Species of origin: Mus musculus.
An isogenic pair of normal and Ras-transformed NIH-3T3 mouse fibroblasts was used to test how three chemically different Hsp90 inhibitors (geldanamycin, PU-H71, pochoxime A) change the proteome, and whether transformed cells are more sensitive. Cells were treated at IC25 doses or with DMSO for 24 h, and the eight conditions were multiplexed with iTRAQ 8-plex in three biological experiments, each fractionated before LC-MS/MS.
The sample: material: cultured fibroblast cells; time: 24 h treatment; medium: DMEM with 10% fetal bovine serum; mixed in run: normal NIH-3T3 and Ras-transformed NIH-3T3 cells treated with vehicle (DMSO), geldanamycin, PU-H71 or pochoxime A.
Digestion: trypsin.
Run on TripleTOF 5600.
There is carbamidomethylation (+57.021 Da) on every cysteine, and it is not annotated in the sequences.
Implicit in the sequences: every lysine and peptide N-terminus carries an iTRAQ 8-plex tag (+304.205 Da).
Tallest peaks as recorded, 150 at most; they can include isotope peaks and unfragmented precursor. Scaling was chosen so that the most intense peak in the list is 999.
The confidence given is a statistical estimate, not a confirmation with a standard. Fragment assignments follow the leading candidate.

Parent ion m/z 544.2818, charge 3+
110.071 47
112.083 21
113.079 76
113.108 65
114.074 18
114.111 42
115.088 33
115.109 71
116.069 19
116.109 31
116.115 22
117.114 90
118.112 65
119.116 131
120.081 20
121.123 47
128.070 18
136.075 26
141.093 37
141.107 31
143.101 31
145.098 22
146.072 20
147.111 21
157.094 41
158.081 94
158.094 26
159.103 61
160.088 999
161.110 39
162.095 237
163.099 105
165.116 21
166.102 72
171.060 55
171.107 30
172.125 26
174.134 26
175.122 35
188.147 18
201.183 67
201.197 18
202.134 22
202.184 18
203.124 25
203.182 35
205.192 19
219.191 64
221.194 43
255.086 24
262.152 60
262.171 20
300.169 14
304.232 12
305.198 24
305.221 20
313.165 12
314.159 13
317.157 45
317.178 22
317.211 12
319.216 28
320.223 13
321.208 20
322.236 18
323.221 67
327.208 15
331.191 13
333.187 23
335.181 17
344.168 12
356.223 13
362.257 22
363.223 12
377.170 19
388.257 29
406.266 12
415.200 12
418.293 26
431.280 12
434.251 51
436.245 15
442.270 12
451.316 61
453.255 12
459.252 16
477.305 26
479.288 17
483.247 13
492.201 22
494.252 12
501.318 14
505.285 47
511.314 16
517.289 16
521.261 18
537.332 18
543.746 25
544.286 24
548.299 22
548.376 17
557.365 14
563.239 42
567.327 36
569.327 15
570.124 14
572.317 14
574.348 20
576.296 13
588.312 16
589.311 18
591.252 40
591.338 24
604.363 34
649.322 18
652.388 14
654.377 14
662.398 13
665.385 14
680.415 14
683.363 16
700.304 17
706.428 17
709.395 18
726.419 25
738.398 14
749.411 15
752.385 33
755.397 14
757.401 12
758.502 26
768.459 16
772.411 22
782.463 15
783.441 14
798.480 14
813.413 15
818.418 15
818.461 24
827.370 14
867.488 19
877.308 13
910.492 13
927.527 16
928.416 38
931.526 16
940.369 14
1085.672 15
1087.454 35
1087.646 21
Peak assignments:
* 175.12 = y_1 +R
* 262.15 = y_2 +S
* 492.20 = y_4 +DD
* 563.24 = y_5 +A
* 700.30 = y_6 +H
* 928.42 = y_8 +DL
* 434.25 = b_1 +E
* 505.29 = b_2 +A
* 604.36 = b_3 +V
* 818.46 = b_5 +VD
* 931.53 = b_6 +L
* 158.09 = y_1-NH3
* 406.27 = a_1
* 477.31 = a_2
* 544.29 = precursor³⁺
* 110.07 = imm. H
* 113.11 = reporter
* 114.11 = reporter
* 115.11 = reporter
* 116.11 = reporter
* 116.12 = reporter
* 117.11 = reporter
* 118.11 = reporter
* 119.12 = reporter
* 121.12 = reporter
Call: EAVVDLHADDSR
Confidence: probable
Mods: only the fixed ones | Elemental formula: C61[13C]7H111N20[15N]O25 | Share of listed intensity explained: 21% | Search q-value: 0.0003 | Source protein: Apoptotic chromatin condensation inducer in the nucleus (Acin1, Q9JIX8) | Residues: 885-896 | Protein's organism: Mus musculus | Observed mass: 1629.824 Da | Residues whose order the peaks leave open: none